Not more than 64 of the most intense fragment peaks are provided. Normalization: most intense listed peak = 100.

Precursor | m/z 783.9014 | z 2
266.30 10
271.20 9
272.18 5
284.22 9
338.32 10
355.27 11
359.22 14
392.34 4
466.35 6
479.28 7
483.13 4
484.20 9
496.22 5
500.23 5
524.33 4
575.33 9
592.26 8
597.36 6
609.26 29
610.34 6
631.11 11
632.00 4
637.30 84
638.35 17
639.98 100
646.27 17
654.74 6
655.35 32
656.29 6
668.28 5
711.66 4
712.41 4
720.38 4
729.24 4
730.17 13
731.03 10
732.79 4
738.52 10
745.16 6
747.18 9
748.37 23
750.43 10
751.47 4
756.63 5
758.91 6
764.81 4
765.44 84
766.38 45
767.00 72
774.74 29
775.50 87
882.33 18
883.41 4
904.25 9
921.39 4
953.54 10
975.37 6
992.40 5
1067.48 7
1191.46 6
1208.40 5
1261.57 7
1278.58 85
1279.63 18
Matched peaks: 359.22 is y3 +ALR, 575.33 is y5 +SE, 646.27 is y6 +A, 392.34 is y7^2 +H, 882.33 is y8 +V, 953.54 is y9 +A, 1067.48 is y10 +N, 1278.58 is y12 +PN, 639.98 is y12^2, 500.23 is b4, 921.39 is b8, 992.40 is b9 +A, 1208.40 is b11 +SE, 483.13 is b4-NH3, 597.36 is b5-NH3, 668.28 is b6-NH3, 904.25 is b8-NH3, 975.37 is b9-NH3, 1191.46 is b11-NH3, 271.20 is b2-H2O or y2-NH3, 774.74 is precursor-H2O^2, 883.41 is y8 M+1
Proposed sequence: C(+57.02)KPNNAVHASEALR - 0.99
Modifications: carbamidomethylation on C1
Molecular formula: C64H107N23O21S
Calculated mass: 1565.7733 Da
Matched intensity: 34%
Backbone bonds with an ion: 8 of 13

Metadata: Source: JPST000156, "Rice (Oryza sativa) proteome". Derived from Oryza sativa. Sample details: material: undifferentiated cultured cells; extract: tryptic digest; fraction: IEF fraction 5. The peptides come from proteins digested with trypsin. MS used: LTQ Orbitrap. Fragment tolerance: 0.5 m/z.